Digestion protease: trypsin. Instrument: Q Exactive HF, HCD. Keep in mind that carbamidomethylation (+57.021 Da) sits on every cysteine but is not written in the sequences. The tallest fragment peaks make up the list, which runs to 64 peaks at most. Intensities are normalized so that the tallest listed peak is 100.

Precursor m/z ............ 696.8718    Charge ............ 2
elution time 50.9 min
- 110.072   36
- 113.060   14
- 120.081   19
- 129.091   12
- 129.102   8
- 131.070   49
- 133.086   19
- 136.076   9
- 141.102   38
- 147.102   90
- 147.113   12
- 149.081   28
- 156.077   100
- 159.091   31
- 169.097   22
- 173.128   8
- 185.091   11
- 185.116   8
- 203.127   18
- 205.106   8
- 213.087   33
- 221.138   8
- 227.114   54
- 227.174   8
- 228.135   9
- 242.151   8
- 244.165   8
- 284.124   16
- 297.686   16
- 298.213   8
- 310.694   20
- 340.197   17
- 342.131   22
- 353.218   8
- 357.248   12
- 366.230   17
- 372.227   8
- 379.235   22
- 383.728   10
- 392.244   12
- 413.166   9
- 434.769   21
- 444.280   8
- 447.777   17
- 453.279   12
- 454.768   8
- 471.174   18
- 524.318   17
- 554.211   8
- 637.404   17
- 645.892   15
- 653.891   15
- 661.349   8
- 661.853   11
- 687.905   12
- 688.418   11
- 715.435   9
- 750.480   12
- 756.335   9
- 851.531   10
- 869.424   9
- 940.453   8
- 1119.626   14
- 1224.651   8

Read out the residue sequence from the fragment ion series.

Since the precursor at m/z 696.8718 has charge 2+, its neutral mass is 1391.729 Da.

y series, reading in from the C-terminus, initial value water plus a proton (19.018):
y1 156.077: +137.059 = H
y2 227.114: +71.037 = A
y3 340.197: +113.083 = L/I
y4 453.279: +113.082 = L/I
y5 524.318: +71.039 = A
y6 637.404: +113.086 = L/I
y7 750.480: +113.076 = L/I
y8 851.531: +101.051 = T
y ion 1224.651: +373.120 = a gap of unknown composition
What remains between the final y ion and the whole peptide (MH+)? 168.09 = a gap, perhaps A + P

b ions read from the N-terminal end; the starting point is a proton (1.007):
b2 169.097: +168.090 = a gap, perhaps A + P
b3 284.124: +115.027 = D
b4 413.166: +129.042 = E
b ion 756.335: +343.169 = a gap of unknown composition
b ion 869.424: +113.089 = L/I
b ion 940.453: +71.029 = A

Joining the ladders at b 413.166 and y 851.531: 129.05 = E

Putting the steps together: [gap 168.090]DEETLLALLAH. This is not a full sequence. L = Leu or Ile.

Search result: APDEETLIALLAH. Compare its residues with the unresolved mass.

Gap 168.090 -> AP (168.090)
Peptide mass: 1391.730 Da (calculated).

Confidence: 0.99
Explained peaks: 156.077 y1 | 227.114 y2 | 340.197 y3 | 453.279 y4 | 524.318 y5 | 637.404 y6 | 750.480 y7 | 851.531 y8 | 1224.651 y11 | 661.349 y12++ | 169.097 b2 | 284.124 b3 | 413.166 b4 | 756.335 b7 | 869.424 b8 | 940.453 b9 | 141.102 a2 | 298.213 int. LIA | 342.131 int. PDE | 471.174 int. PDEE | 110.072 immonium H | 661.853 y12++ M+1